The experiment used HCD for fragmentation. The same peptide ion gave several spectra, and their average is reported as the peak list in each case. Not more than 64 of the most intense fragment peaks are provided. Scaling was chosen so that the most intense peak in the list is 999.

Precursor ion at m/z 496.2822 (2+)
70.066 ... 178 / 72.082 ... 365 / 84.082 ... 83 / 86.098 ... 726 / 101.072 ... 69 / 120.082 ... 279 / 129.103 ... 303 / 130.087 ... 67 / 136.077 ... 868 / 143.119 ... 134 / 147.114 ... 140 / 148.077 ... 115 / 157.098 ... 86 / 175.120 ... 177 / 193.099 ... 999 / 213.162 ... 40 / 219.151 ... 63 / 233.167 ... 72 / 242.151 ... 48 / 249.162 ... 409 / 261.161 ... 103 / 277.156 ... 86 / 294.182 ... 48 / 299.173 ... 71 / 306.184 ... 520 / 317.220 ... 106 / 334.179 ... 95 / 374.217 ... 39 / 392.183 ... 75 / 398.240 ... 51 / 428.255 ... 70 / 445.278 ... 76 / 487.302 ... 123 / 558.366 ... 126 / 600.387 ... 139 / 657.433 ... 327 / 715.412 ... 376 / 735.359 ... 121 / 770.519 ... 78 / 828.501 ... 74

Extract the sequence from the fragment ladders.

Precursor m/z = 496.2822, charge = 2+, neutral mass = 990.550 Da.

The y ions, taken from the C-terminus, build up from water plus a proton (19.018):
y1 175.120: +156.102 = R
y3 374.217: +199.097 = a gap, perhaps A + Q
y4 487.302: +113.085 = L/I
y5 600.387: +113.085 = L/I
y6 715.412: +115.025 = D
y7 828.501: +113.089 = L/I
The gap from the last y ion to the whole peptide (MH+) is 163.06, which corresponds to Y

Reading the b ions from the N-terminus, with a proton (1.007) as the start:
b2 277.156: +276.149 = a gap, perhaps L/I + Y
b3 392.183: +115.027 = D

Partial sequence: YLDLL{199.097}R. L stands for leucine or isoleucine, which have the same mass.

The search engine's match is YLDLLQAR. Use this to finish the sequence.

QA weighs 199.096, for the gap of 199.097.
Peptide mass: 990.550 Da (calculated).

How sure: confident, 99%
Fragment ions:
imm. Y	136.077
imm. L/I	86.098
a2	249.162
y6	715.412
y1	175.120
y5	600.387
y4	487.302
b2	277.156
b3	392.183
y7	828.501
imm. Q	101.072
y3	374.217